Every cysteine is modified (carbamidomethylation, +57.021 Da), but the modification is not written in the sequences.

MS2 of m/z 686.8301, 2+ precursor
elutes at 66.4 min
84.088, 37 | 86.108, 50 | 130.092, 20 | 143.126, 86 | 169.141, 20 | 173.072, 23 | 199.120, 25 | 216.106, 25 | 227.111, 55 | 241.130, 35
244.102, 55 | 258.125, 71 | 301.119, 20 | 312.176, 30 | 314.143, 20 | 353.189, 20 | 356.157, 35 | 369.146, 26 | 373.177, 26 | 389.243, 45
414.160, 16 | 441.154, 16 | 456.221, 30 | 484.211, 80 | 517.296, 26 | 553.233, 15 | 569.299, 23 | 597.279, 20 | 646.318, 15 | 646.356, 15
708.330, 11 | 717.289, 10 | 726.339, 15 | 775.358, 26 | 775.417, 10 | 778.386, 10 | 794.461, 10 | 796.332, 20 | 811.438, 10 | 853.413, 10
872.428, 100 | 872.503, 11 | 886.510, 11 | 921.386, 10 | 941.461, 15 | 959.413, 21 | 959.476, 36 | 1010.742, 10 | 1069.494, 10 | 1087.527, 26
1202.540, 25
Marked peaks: y3 = 389.243 | y4 = 517.296 | y7 = 872.428 | y8-H2O = 941.461 | y8 = 959.476 | y10 = 1087.527 | y11 = 1202.540
Peptide candidates:
1) GIDGASPEEQLEK, probability 99%
PTMs: none
Intensity explained: 20%
Bond coverage: 6 of 12
Taxon: Helicobacter pylori
Residues whose order the peaks leave open: G1-I2, G4-A5, P7-E9, L11-K13

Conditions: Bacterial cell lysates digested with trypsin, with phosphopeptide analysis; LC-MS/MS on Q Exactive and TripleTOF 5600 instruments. The proteins underwent trypsin digestion.